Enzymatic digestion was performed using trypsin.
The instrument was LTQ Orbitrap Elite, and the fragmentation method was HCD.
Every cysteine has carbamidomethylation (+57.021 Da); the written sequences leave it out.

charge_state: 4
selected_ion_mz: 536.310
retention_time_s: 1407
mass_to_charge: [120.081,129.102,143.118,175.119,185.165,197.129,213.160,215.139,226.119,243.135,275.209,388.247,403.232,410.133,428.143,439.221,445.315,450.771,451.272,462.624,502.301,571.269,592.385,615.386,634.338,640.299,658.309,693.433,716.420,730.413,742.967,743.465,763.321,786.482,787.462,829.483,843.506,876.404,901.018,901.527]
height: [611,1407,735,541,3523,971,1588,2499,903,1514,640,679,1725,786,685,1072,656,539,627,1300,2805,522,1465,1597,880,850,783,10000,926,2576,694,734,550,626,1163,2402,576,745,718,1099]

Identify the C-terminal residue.
K, lysine.

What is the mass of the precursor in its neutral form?
(m/z − 1.00728) × 4 = 2141.211 Da.

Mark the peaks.
120.081 -> F immonium; 129.102 -> y1-H2O; 185.165 -> a2; 197.129 -> VP internal; 213.160 -> b2; 215.139 -> LE-CO internal; 226.119 -> PQ internal; 243.135 -> LE internal; 275.209 -> y2; 439.221 -> b4-H2O; 445.315 -> y4; 462.624 -> y12(3+); 571.269 -> b5; 592.385 -> y5; 640.299 -> b6-H2O; 658.309 -> b6; 693.433 -> y12(2+); 742.967 -> y13(2+); 743.465 -> y13(2+) M+1; 786.482 -> y14(2+); 843.506 -> y15(2+); 901.018 -> y16(2+); 901.527 -> y16(2+) M+1

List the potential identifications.
VLEDNSVPQVKDIIFAVKK, probability 99%

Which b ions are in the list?
b2, b5 and b6.